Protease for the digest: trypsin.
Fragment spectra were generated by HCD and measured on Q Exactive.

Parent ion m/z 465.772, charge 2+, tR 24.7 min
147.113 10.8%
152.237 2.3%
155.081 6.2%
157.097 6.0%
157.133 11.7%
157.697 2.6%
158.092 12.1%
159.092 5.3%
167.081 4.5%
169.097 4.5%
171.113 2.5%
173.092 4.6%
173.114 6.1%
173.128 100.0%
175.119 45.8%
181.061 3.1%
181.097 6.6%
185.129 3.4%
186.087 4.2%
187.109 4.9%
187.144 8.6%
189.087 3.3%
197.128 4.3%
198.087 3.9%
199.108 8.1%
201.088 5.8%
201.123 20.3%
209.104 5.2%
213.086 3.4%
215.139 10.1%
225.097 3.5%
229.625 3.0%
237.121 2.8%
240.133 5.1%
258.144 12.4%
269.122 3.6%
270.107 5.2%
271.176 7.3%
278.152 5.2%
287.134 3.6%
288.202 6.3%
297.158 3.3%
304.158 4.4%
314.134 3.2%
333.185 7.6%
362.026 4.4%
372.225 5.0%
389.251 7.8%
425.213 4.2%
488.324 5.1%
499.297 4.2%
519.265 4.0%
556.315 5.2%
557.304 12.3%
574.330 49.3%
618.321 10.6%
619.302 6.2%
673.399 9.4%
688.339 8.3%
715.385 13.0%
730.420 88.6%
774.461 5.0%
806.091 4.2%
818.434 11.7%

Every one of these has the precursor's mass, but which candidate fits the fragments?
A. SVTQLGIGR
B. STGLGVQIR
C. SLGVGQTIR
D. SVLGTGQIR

Candidate C, SLGVGQTIR. Matches among the b and y ions: 2 for A, 3 for B, 8 for C and 4 for D.

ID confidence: high
Assigned peaks:
ion	m/z
internal GV	157.097
y1-NH3	158.092
internal LG	171.113
a2	173.128
y1	175.119
internal GQ	186.087
internal TI-CO	187.144
internal TI-H2O	197.128
b2	201.123
internal TI	215.139
b3-H2O	240.133
b3	258.144
internal GQT-H2O	269.122
y2-NH3	271.176
internal GQT	287.134
y2	288.202
y3-NH3	372.225
y3	389.251
y4-H2O	499.297
y5-H2O	556.315
y5-NH3	557.304
y5	574.330
y6	673.399
y7	730.420